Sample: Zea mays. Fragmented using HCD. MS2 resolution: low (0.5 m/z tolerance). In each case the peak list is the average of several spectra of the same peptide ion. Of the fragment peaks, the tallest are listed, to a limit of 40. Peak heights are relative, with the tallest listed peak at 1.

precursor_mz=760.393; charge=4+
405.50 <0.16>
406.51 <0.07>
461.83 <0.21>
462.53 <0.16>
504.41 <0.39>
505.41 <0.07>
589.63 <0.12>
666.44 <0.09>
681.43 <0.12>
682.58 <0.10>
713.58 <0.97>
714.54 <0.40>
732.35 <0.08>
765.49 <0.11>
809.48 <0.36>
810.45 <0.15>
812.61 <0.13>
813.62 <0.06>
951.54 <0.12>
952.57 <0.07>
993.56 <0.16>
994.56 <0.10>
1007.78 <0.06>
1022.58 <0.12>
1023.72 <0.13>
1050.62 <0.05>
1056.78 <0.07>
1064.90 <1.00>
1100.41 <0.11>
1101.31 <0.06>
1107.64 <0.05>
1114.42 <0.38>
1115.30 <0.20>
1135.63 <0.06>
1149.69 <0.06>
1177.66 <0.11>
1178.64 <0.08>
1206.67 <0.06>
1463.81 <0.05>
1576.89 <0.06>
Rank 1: HQC(+57.02)SPAQLALAWVLHQGDDVVPIPGTTK (probable, 90%)
Modifications: carbamidomethylation on C3
Monoisotopic mass: 3037.5444 Da
Backbone bonds with an ion: 10 of 27
Stretches of unproven order: H1-A6, L10-A11, W12-V13, H15-D19, P22-K28
Ion assignments:
405.50 <0.16> [b7^2]
406.51 <0.07> [n/a]
461.83 <0.21> [b8^2]
462.53 <0.16> [n/a]
504.41 <0.39> [n/a]
505.41 <0.07> [n/a]
589.63 <0.12> [b11^2]
666.44 <0.09> [n/a]
681.43 <0.12> [b6]
682.58 <0.10> [n/a]
713.58 <0.97> [y7]
714.54 <0.40> [y7 isotope]
732.35 <0.08> [n/a]
765.49 <0.11> [n/a]
809.48 <0.36> [b7]
810.45 <0.15> [b7 isotope]
812.61 <0.13> [y8]
813.62 <0.06> [y8 isotope]
951.54 <0.12> [n/a]
952.57 <0.07> [n/a]
993.56 <0.16> [b9]
994.56 <0.10> [b9 isotope]
1007.78 <0.06> [n/a]
1022.58 <0.12> [n/a]
1023.72 <0.13> [y19^2]
1050.62 <0.05> [n/a]
1056.78 <0.07> [n/a]
1064.90 <1.00> [b19^2]
1100.41 <0.11> [n/a]
1101.31 <0.06> [n/a]
1107.64 <0.05> [n/a]
1114.42 <0.38> [b20^2]
1115.30 <0.20> [n/a]
1135.63 <0.06> [n/a]
1149.69 <0.06> [a11]
1177.66 <0.11> [b11]
1178.64 <0.08> [b11 isotope]
1206.67 <0.06> [n/a]
1463.81 <0.05> [y14]
1576.89 <0.06> [y15]